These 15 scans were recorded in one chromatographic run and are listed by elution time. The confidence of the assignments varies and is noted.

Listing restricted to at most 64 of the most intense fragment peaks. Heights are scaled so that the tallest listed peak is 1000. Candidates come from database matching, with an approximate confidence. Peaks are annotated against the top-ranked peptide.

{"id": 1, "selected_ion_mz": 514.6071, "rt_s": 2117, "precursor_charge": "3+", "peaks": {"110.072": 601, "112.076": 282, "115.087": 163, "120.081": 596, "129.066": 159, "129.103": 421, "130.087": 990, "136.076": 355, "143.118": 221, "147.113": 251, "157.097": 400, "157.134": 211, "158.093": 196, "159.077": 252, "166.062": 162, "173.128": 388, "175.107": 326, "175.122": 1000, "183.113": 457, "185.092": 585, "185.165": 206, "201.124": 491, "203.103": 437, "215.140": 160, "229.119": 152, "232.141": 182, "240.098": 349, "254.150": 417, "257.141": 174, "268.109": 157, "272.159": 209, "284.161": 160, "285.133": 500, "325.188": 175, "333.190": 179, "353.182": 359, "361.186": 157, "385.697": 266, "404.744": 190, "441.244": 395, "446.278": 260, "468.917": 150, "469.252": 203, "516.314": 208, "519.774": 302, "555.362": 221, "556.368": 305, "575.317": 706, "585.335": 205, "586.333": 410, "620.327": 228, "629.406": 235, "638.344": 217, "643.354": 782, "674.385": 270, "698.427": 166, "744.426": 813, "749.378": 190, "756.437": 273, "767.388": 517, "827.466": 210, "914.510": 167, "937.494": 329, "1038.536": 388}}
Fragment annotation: imm F = 120.08, y1-H2O+ = 129.10, y1-NH3+ = 130.09, y1+ = 147.11, a2+ = 175.11, b2-H2O+ = 185.09, b2+ = 203.10, int. TGI-H2O = 254.15, int. TGI = 272.16, y7++ = 469.25, y8++ = 519.77, y4+ = 638.34, y5-H2O+ = 749.38, y5+ = 767.39, y7+ = 937.49, y8+ = 1038.54
First choice: TTTTVTGIEM(+57.02)FRK
Confidence in the match: fair
Observed mass: 1540.799 Da

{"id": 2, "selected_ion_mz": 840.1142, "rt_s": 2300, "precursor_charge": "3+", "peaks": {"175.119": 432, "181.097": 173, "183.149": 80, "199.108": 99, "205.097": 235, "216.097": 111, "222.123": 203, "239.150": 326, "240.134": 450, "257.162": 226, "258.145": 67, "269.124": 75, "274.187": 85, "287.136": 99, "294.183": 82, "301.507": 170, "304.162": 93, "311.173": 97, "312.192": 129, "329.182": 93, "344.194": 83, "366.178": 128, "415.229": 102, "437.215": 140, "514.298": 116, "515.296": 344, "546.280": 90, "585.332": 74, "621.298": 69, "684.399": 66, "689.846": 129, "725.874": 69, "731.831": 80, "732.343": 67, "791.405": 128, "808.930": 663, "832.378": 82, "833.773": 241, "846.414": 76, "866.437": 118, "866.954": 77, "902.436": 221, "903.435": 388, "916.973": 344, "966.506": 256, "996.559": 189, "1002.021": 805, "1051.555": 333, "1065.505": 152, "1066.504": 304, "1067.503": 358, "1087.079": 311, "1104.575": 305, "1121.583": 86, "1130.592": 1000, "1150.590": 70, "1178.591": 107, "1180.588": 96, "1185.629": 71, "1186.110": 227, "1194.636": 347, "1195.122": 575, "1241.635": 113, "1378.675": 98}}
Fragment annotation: y1+ = 175.12, int. QS = 216.10, b2-H2O+ = 239.15, b2-NH3+ = 240.13, b2+ = 257.16, int. SAV = 258.15, int. QSA-H2O = 269.12, int. QSA = 287.14, int. QSL-H2O = 311.17, int. QSL = 329.18, b3+ = 344.19, b4+ = 415.23, b5+ = 514.30, b5+ iso1 = 515.30, b6+ = 585.33, b7+ = 684.40, y14++ = 808.93, parent-NH3+++ = 833.77, y15++ = 866.44, y16++ = 916.97, y17++ = 966.51, y9+ = 996.56, y18++ = 1002.02, y19++ = 1051.56, y20++ = 1087.08, y21-H2O++ = 1121.58, y21++ = 1130.59, y22-H2O++ = 1185.63, y22-NH3++ = 1186.11, y22++ = 1194.64
First choice: KQSAVAVTDTTFRDAHQSLLATR with an M+2 precursor
Confidence in the match: firm
Modified residues: none | Observed mass: 2517.321 Da (M+2 peak)

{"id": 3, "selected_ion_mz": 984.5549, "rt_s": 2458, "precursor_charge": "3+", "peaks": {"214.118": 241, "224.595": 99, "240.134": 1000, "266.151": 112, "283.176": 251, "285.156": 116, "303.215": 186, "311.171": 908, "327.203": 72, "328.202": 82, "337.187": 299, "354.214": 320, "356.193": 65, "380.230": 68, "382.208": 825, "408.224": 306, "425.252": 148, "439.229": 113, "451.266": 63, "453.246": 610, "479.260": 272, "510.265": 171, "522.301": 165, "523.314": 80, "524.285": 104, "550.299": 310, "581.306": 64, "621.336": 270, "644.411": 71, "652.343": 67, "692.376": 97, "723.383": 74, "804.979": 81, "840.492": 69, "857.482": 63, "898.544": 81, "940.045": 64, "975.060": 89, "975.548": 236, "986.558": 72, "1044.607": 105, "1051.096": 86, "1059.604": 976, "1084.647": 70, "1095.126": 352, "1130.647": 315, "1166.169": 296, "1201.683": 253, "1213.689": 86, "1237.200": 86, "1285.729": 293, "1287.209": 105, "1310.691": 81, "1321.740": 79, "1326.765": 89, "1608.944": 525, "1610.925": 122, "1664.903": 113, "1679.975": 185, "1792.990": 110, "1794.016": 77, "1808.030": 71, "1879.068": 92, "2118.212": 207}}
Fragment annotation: b3+ = 214.12, int. AAP = 240.13, int. PAP = 266.15, a4+ = 283.18, int. AAAA = 285.16, b4+ = 311.17, int. APAP = 337.19, a5+ = 354.21, b5+ = 382.21, int. PAPAA = 408.22, int. PAAAQ = 439.23, a6+ = 451.27, int. PAAAAA = 453.25, b6+ = 479.26, int. PAAAQA = 510.27, a7+ = 522.30, b7+ = 550.30, b8+ = 621.34, b9+ = 692.38, y14++ = 804.98, y15++ = 840.49, y8+ = 898.54, y17++ = 940.05, y18++ = 975.55, y20-NH3++ = 1051.10, y20++ = 1059.60, y10+ = 1084.65, y21++ = 1095.13, y22++ = 1130.65, y23++ = 1166.17, y24++ = 1201.68, y11+ = 1213.69, y25++ = 1237.20, y26++ = 1285.73, y12+ = 1326.77, y14+ = 1608.94, y15+ = 1679.98, y16+ = 1808.03, y17+ = 1879.07, y20+ = 2118.21
First choice: AAAPAPAAAAAPAAAQAPK(+57.02)LEVSPLRGQTVK
Confidence in the match: fair
Observed mass: 2950.643 Da

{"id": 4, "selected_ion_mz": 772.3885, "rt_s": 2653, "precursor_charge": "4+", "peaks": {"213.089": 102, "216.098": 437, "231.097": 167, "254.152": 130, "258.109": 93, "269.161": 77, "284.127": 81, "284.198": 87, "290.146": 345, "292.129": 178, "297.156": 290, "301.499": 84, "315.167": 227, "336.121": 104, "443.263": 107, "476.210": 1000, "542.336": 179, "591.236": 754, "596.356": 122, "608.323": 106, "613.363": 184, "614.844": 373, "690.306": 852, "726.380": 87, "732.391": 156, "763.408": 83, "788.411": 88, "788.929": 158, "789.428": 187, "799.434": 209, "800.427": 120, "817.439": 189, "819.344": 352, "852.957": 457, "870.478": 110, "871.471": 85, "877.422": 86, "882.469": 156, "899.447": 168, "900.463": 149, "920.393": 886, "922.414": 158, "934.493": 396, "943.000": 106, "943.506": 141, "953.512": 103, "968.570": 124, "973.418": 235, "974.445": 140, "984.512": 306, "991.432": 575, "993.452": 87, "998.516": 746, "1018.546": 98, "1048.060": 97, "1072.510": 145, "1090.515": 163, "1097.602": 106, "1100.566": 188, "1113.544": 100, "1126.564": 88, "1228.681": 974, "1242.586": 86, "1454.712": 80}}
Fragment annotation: int. TE-H2O = 213.09, int. TN = 216.10, int. TE = 231.10, int. AGE = 258.11, y2+ = 290.15, int. YQ = 292.13, int. TNV-H2O = 297.16, int. TNV = 315.17, b4+ = 443.26, y4+ = 476.21, b5+ = 542.34, y5+ = 591.24, b6+ = 613.36, y6+ = 690.31, b15++ = 732.39, b16++ = 788.93, b16++ iso1 = 789.43, b8+ = 799.43, b17++ = 817.44, y7+ = 819.34, b18++ = 852.96, b9+ = 870.48, y8+ = 920.39, b19++ = 934.49, y9-H2O+ = 973.42, b11+ = 984.51, y9+ = 991.43, b20++ = 998.52, b21++ = 1048.06, y10-H2O+ = 1072.51, y10+ = 1090.52, b12+ = 1097.60
First choice: KTNVVAGEAGGITQHIGAYQVATEVN(+0.98)GEDR with an M+1 precursor
Confidence in the match: good
Modified residues: deamidation on N26 | Observed mass: 3085.525 Da (M+1 peak)

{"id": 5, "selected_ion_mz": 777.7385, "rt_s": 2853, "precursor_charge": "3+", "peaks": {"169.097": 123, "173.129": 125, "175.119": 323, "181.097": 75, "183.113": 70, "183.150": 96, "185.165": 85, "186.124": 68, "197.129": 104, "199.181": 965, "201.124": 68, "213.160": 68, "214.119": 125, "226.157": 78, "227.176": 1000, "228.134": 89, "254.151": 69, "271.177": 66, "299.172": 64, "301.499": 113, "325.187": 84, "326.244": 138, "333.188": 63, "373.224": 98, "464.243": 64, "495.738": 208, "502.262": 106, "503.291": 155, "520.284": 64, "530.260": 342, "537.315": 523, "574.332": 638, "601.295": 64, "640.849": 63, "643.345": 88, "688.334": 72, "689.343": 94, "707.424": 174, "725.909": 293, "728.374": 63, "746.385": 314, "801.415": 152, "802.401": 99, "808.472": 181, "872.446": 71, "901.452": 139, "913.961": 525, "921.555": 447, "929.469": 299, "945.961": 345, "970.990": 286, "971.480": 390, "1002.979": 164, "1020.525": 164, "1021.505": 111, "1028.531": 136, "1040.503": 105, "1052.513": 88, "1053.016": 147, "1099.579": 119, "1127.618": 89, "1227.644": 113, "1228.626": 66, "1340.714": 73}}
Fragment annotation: y1+ = 175.12, a2+ = 199.18, int. VGG = 214.12, b2+ = 227.18, b3+ = 326.24, y3+ = 333.19, y10++ = 495.74, y5+ = 503.29, y6+ = 574.33, y8-H2O+ = 728.37, y8+ = 746.39, y19-CH4SO++ = 913.96, y19++ = 945.96, y20-CH4SO++ = 970.99, y20++ = 1002.98, y21++ = 1052.51, y21++ iso1 = 1053.02, b10+ = 1127.62, b13+ = 1340.71
First choice: LLVNPTGRFEVGGPM(+15.99)GDAGLTGR with an M+1 precursor
Confidence in the match: good
Modified residues: oxidation on M15 | Protein's organism: Streptomyces peucetius | Observed mass: 2330.194 Da (M+1 peak)

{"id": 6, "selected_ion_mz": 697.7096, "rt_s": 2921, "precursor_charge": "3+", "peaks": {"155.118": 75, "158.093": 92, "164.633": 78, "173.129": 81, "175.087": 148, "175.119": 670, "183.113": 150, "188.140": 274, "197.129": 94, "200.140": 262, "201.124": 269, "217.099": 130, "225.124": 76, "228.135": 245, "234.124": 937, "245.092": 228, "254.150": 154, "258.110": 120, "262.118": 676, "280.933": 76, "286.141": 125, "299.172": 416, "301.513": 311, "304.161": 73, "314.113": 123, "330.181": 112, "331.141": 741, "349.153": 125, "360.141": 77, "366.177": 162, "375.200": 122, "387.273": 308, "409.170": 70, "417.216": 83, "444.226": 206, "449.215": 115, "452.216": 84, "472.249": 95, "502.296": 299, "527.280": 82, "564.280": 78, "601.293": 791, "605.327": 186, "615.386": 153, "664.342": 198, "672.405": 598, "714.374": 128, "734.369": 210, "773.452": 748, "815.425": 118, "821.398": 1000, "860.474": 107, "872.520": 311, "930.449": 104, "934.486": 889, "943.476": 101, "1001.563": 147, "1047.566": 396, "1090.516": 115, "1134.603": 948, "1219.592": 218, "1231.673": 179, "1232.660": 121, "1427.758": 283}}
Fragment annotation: y1-NH3+ = 158.09, y1+ = 175.12, int. GID = 286.14, b2+ = 299.17, int. TEE = 360.14, int. VEH = 366.18, y3+ = 387.27, b8-H2O++ = 472.25, y4+ = 502.30, b4+ = 527.28, b10-H2O++ = 601.29, y5+ = 615.39, b5+ = 664.34, y6+ = 672.41, y7+ = 773.45, b7+ = 860.47, y8+ = 872.52, y9+ = 1001.56, b10+ = 1219.59, y11+ = 1231.67, y13+ = 1427.76
First choice: (+57.02)-LQVEHPVTEEVTGIDLVR
Confidence in the match: fair
Observed mass: 2090.107 Da

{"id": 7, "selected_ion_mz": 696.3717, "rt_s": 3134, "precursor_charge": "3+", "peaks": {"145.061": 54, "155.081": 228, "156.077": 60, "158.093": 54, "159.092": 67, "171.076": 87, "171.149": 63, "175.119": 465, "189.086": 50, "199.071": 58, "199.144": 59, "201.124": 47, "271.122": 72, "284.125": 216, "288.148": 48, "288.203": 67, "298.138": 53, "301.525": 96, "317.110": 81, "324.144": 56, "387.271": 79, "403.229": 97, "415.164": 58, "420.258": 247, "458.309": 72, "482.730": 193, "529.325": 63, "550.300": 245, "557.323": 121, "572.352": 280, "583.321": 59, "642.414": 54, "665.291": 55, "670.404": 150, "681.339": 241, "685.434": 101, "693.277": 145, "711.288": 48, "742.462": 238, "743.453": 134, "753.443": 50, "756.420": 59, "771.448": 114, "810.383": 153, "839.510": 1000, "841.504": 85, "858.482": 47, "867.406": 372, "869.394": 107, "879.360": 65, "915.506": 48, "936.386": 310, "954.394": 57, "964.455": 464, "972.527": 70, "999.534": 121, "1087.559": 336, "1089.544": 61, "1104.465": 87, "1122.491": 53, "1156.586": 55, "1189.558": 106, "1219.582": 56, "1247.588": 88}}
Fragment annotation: int. SG = 145.06, int. PG = 155.08, y1-NH3+ = 158.09, int. TS-H2O = 171.08, y1+ = 175.12, int. TS = 189.09, b3++ = 201.12, b2-NH3+ = 271.12, b2+ = 288.15, y2+ = 288.20, int. SGGD = 317.11, y3+ = 387.27, y8++ = 420.26, y4+ = 458.31, a5+ = 529.33, b5+ = 557.32, y5+ = 572.35, a6+ = 642.41, b6+ = 670.40, y6+ = 685.43, y7+ = 742.46, b7-H2O+ = 753.44, b7+ = 771.45, y8+ = 839.51, b8+ = 858.48, b9+ = 915.51, b10+ = 972.53, y9+ = 999.53, b11+ = 1087.56, b12+ = 1247.59
First choice: MRIGVLTSGGDC(+57.02)PGLNAVIR with an M+1 precursor
Confidence in the match: firm
Modified residues: carbamidomethylation on C12 | Protein's organism: Streptomyces peucetius | Observed mass: 2086.093 Da (M+1 peak)

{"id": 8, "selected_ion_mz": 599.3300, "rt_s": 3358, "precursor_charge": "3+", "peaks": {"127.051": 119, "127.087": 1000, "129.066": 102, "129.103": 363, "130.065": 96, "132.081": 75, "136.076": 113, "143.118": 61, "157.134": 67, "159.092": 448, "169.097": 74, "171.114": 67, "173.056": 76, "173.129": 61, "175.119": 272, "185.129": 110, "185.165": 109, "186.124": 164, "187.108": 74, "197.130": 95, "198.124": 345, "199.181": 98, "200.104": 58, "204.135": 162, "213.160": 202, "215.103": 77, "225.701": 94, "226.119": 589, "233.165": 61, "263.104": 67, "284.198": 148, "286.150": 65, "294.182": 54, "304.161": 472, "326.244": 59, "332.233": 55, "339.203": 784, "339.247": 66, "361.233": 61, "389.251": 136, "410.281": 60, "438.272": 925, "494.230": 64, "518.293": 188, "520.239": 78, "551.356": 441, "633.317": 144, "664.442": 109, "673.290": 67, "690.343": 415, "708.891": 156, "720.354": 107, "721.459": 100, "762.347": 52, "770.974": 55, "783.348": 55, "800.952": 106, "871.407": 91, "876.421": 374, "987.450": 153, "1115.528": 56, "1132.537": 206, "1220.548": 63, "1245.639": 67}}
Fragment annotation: a1+ = 127.09, int. GA = 129.07, y1-H2O+ = 129.10, int. LG-CO = 143.12, int. AL-CO = 157.13, imm W = 159.09, int. LG = 171.11, int. GD = 173.06, int. AL = 185.13, int. LV-CO = 185.17, y2-H2O+ = 186.12, y2-NH3+ = 187.11, a2+ = 198.12, int. AQ = 200.10, y2+ = 204.14, int. LV = 213.16, b2+ = 226.12, int. ALV = 284.20, int. LVL = 326.24, y3+ = 332.23, b3+ = 339.20, y4+ = 389.25, b4+ = 438.27, y9-NH3++ = 494.23, y5+ = 518.29, b5+ = 551.36, y6+ = 633.32, b6+ = 664.44, y7+ = 690.34, b7+ = 721.46, y8+ = 876.42, y9-NH3+ = 987.45, y11-NH3+ = 1115.53, y11+ = 1132.54, y12+ = 1245.64
First choice: (+57.02)-PALVLLGAQWGDEGKGK
Confidence in the match: fair
Observed mass: 1794.968 Da

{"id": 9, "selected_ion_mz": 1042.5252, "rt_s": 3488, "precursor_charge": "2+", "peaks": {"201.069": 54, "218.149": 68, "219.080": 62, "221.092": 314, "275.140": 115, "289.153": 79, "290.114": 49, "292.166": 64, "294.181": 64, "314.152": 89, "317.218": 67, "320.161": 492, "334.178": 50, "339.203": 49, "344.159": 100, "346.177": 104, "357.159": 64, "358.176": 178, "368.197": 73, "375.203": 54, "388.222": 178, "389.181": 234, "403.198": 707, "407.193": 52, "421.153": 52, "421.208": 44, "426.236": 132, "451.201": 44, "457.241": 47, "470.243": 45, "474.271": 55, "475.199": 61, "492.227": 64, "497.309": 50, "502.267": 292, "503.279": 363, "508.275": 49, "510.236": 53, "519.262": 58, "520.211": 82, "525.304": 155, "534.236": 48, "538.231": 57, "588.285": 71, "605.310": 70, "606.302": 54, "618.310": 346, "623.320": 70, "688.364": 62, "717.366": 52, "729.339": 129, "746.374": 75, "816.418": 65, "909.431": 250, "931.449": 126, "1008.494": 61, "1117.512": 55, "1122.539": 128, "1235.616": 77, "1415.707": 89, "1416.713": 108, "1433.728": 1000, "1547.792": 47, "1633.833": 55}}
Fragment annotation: int. MS-H2O = 201.07, y2+ = 218.15, int. MS = 219.08, b2+ = 221.09, a3+ = 292.17, y3+ = 317.22, b3+ = 320.16, int. PTLN = 426.24, b4+ = 451.20, y5+ = 503.28, a5+ = 510.24, int. PTLNV = 525.30, b5+ = 538.23, y6+ = 618.31, int. PTLNVY = 688.36, y13++ = 717.37, y7-NH3+ = 729.34, y7+ = 746.37, y8+ = 909.43, y9+ = 1008.49, y10+ = 1122.54, y11+ = 1235.62, y13-H2O+ = 1415.71, y13-NH3+ = 1416.71, y13+ = 1433.73, y15+ = 1633.83
First choice: YGVMSIPTLNVYQN(+0.98)GEVAK
Confidence in the match: firm
Modified residues: deamidation on N14 | Protein's organism: Streptomyces peucetius | Observed mass: 2083.036 Da

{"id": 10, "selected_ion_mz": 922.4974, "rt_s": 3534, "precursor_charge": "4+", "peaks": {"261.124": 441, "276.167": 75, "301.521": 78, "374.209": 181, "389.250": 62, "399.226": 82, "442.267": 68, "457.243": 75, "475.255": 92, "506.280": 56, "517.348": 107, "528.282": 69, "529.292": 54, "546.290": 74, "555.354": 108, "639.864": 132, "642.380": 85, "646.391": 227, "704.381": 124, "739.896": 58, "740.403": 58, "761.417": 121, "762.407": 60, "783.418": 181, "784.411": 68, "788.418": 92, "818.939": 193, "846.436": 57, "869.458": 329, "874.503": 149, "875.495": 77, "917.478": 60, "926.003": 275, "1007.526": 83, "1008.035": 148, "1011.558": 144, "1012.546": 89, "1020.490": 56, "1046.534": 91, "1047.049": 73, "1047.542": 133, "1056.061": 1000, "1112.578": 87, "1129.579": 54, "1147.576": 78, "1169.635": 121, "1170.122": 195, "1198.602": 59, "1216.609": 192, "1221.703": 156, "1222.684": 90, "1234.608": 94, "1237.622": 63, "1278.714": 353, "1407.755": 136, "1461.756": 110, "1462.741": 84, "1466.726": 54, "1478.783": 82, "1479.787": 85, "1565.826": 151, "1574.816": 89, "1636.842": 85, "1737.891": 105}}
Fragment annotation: int. PY = 261.12, y2+ = 276.17, int. LPY = 374.21, y3+ = 389.25, b4+ = 442.27, int. PYIT = 475.26, y8++ = 506.28, y4+ = 517.35, y15+++ = 546.29, b5+ = 555.35, y11++ = 639.86, b6+ = 642.38, y5+ = 646.39, y12++ = 704.38, y13++ = 739.90, y13++ iso1 = 740.40, y6+ = 761.42, y14++ = 783.42, y15++ = 818.94, y16++ = 869.46, y7+ = 874.50, b9+ = 917.48, y17++ = 926.00, y18++ = 1007.53, y18++ iso1 = 1008.04, y8+ = 1011.56, b10+ = 1046.53, y19-H2O++ = 1047.05, y19-NH3++ = 1047.54, y19++ = 1056.06, b11-H2O+ = 1129.58, b11+ = 1147.58, y21++ = 1169.64, b12-H2O+ = 1216.61, y10+ = 1221.70, b12+ = 1234.61, y11+ = 1278.71, y12+ = 1407.76, b14+ = 1461.76, b28++ = 1462.74, y13+ = 1478.78, y13+ iso1 = 1479.79, y14+ = 1565.83, b15+ = 1574.82, y15+ = 1636.84, y16+ = 1737.89
First choice: AKIELSSSTETSINLPYITASAEGPLHLDEKLTR with an M+2 precursor
Confidence in the match: firm
Modified residues: none | Protein's organism: Streptomyces peucetius | Observed mass: 3685.960 Da (M+2 peak)

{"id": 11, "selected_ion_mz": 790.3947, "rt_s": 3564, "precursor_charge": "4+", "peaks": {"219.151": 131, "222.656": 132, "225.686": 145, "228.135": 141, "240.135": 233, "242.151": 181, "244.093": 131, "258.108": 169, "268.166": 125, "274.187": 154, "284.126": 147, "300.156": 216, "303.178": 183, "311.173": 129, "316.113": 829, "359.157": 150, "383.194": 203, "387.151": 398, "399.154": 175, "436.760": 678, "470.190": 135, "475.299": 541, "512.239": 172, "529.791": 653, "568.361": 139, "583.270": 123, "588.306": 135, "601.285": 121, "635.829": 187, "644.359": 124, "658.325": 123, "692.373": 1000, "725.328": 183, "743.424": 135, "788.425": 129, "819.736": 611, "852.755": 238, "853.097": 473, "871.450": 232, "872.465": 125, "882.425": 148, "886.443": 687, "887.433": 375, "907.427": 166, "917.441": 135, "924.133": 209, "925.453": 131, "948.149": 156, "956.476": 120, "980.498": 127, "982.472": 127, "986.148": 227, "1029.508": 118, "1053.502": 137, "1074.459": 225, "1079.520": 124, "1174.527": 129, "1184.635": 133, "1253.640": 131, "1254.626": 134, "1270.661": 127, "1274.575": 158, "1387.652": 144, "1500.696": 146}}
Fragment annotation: y3++ = 222.66, int. PDA = 284.13, int. DAL = 300.16, b3+ = 316.11, a4+ = 359.16, int. GDIP = 383.19, b4+ = 387.15, int. PDAD = 399.15, y6++ = 436.76, int. PDADI = 512.24, y8++ = 529.79, b6-H2O+ = 583.27, b6+ = 601.29, y10++ = 635.83, y11++ = 692.37, y22+++ = 819.74, y23+++ = 852.76, y23+++ iso1 = 853.10, y15++ = 871.45, y24+++ = 886.44, y25+++ = 924.13, y27+++ = 986.15, y10-NH3+ = 1253.64, y10+ = 1270.66
First choice: AEDALTVGGSGRWDSVGDIPDADIWELRR with an M+2 precursor
Confidence in the match: good
Modified residues: none | Observed mass: 3157.550 Da (M+2 peak)

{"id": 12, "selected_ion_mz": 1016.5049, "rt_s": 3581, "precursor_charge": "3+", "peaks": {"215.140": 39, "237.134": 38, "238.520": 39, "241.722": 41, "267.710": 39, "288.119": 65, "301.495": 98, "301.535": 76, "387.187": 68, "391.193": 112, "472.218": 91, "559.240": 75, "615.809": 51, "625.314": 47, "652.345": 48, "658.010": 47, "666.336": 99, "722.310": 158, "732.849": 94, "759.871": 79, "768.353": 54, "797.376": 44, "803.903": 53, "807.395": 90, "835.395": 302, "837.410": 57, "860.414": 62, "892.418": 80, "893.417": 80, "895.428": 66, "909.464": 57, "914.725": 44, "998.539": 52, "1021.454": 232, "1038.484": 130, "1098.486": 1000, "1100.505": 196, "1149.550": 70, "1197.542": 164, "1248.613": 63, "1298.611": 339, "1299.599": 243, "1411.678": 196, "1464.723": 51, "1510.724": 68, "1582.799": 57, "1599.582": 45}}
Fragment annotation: int. IT = 215.14, int. AES = 288.12, int. VTDA = 387.19, y3+ = 391.19, b4+ = 472.22, b5+ = 559.24, b11-H2O++ = 615.81, b12-H2O++ = 666.34, b6+ = 722.31, b13++ = 732.85, b14-NH3++ = 759.87, a7+ = 807.40, b7+ = 835.40, b8+ = 892.42, b8+ iso1 = 893.42, b9+ = 1021.45, y9+ = 1098.49, b10+ = 1149.55, y10+ = 1197.54, b11+ = 1248.61, y11+ = 1298.61, y12+ = 1411.68, b13+ = 1464.72, y13+ = 1510.72
First choice: RDAESYLGEKVTDAVITVPAYFNDSER with an M+2 precursor
Confidence in the match: firm
Modified residues: none | Protein's organism: Streptomyces peucetius | Observed mass: 3046.493 Da (M+2 peak)

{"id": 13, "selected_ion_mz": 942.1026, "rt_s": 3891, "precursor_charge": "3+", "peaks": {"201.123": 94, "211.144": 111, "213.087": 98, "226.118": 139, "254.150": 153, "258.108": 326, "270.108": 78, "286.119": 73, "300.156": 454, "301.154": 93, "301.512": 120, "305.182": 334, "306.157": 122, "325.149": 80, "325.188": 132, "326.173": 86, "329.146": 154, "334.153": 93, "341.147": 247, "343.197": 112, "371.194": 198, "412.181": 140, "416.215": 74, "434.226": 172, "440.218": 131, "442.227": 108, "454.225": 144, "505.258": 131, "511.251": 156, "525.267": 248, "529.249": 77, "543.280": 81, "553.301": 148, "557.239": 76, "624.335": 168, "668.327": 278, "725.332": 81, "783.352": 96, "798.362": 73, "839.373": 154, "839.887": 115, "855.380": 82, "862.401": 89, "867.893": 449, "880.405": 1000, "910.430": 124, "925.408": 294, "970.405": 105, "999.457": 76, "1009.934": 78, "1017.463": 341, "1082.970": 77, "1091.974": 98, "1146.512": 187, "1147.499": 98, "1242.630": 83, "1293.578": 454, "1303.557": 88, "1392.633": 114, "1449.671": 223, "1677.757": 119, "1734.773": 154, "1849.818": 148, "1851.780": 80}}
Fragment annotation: int. TV = 201.12, int. PD = 213.09, int. ADA = 258.11, int. N(+0.98)GP = 270.11, b3+ = 300.16, y3+ = 305.18, int. ADAA = 329.15, int. FW = 334.15, a4+ = 343.20, b4+ = 371.19, y4-H2O+ = 416.22, y4+ = 434.23, b5+ = 442.23, y5+ = 505.26, b6-H2O+ = 525.27, b6+ = 543.28, b7-H2O+ = 624.34, y6+ = 668.33, y13++ = 725.33, y7+ = 783.35, y15++ = 839.37, y8-H2O+ = 862.40, y16++ = 867.89, y8+ = 880.41, y17++ = 925.41, y9-H2O+ = 999.46, y18-NH3++ = 1009.93, y9+ = 1017.46, y19-H2O++ = 1082.97, y19++ = 1091.97, y10+ = 1146.51, y11+ = 1293.58, y12+ = 1392.63, y13+ = 1449.67, y15+ = 1677.76, y16+ = 1734.77, y17+ = 1849.82
First choice: LADAATVFWN(+0.98)GPMGVFEHPDYAEGTK
Confidence in the match: good
Modified residues: deamidation on N10 | Protein's organism: Streptomyces peucetius | Observed mass: 2823.286 Da

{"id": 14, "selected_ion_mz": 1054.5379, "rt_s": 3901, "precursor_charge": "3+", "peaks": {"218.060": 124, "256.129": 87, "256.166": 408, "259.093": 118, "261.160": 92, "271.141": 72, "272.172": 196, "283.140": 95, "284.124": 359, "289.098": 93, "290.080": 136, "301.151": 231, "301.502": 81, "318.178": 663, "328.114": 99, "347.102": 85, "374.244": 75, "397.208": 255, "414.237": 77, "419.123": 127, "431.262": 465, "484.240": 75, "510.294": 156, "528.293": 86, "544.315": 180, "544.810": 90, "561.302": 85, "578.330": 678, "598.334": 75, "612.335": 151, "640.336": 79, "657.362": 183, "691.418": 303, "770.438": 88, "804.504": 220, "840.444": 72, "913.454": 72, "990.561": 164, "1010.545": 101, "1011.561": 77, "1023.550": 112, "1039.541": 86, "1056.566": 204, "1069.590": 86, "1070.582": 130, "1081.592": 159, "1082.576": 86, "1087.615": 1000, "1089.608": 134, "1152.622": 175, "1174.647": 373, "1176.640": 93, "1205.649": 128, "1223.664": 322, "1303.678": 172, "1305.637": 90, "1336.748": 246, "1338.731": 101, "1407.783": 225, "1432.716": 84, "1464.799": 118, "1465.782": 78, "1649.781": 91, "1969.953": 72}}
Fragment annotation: -
First choice: not identified
Observed mass: 3160.592 Da

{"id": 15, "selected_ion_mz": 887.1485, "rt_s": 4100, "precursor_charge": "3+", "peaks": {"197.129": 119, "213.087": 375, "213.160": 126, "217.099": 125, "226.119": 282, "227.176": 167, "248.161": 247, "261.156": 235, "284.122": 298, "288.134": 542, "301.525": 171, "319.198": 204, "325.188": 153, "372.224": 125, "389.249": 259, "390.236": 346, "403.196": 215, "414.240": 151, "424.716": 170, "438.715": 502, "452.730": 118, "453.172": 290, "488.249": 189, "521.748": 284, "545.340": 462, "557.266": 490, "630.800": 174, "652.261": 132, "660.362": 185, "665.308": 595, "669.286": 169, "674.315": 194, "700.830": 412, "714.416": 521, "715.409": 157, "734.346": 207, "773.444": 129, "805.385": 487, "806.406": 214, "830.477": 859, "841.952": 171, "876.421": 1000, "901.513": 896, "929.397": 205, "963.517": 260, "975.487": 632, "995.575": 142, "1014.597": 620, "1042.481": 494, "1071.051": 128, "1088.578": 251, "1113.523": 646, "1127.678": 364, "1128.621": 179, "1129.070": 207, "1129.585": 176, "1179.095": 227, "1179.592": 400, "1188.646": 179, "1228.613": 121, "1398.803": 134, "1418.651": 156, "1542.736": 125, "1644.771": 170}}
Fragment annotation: y2+ = 261.16, b3+ = 284.12, y3-NH3+ = 372.22, y3+ = 389.25, int. NPYL = 488.25, y5+ = 545.34, b7-NH3+ = 652.26, y6+ = 660.36, b7+ = 669.29, y7+ = 773.44, y8+ = 830.48, y9+ = 901.51, b9+ = 929.40, y19++ = 995.58, y10+ = 1014.60, b10+ = 1042.48, b11+ = 1113.52, y11+ = 1127.68, b14+ = 1418.65
First choice: APDPSSNPYLAFSALLLAGLDGVKNK with an M+1 precursor
Confidence in the match: good
Other possibilities: PADPSSNPYLAFSALLLAGLDGVKNK with an M+1 precursor, speculative
These differ by one swap of neighbours.
Modified residues: none | Protein's organism: Streptomyces peucetius | Observed mass: 2658.424 Da (M+1 peak)

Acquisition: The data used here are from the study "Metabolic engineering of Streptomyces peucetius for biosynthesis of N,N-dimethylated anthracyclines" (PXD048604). Taxonomy: Streptomyces peucetius subsp. caesius. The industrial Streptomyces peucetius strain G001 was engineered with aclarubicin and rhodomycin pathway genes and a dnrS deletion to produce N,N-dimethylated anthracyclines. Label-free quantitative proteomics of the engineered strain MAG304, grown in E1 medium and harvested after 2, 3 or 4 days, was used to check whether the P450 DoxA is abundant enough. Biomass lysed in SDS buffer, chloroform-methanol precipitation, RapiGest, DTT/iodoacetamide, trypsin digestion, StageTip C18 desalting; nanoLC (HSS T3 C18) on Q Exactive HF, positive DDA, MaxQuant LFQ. The protease here was trypsin. Instrument: Q Exactive HF (fragmentation by HCD).